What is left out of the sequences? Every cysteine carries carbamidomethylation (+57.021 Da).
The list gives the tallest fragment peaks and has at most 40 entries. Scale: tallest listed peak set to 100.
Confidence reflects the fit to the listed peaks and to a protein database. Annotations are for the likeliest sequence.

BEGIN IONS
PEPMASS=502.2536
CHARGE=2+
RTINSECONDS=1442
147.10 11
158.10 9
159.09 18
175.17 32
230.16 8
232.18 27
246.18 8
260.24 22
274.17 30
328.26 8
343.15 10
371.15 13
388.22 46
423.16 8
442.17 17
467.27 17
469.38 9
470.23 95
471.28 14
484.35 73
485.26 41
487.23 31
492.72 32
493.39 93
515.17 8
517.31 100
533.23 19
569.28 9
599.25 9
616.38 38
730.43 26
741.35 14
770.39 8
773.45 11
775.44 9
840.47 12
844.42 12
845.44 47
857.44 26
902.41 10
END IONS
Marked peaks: 147.10 = y1 +K; 260.24 = y2 +I; 517.31 = y4 +EQ; 616.38 = y5 +V; 730.43 = y6 +N; 845.44 = y7 +D; 423.16 = y7(2+); 902.41 = y8 +G; 159.09 = b2 +TG; 274.17 = b3 +D; 487.23 = b5 +NV; 857.44 = b8 +EQI; 371.15 = b4-17; 470.23 = b5-17; 599.25 = b6-17; 840.47 = b8-17; 246.18 = a3; 388.22 = y3 or b4; 493.39 = parent-18(2+); 471.28 = b5-17 isotope
Proposed sequence: TGDNVEQIK
ID confidence: secure
PTMs: none; Elemental formula: C41H70N12O17; Calculated monoisotopic mass: 1002.4982 Da; Matched intensity: 64%; Bond coverage: 7 of 8; Source protein: Prolycopene isomerase (crtISO, A0A2D2AH26); Position in protein: 48-56; Protein's organism: Prymnesium parvum; Measured neutral mass: 1002.493 Da

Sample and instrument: Derived from Prymnesium parvum. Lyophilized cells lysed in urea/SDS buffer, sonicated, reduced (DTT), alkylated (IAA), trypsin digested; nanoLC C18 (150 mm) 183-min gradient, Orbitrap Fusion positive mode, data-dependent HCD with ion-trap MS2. Experimental condition: strain: 12B1; material: lyophilized cell pellet; extract: tryptic peptides (urea/SDS lysate). Cleaved with trypsin. The spectra come from Orbitrap Fusion, and fragmentation was by CID. Fragments were measured at unit resolution, so match them within 0.5 m/z.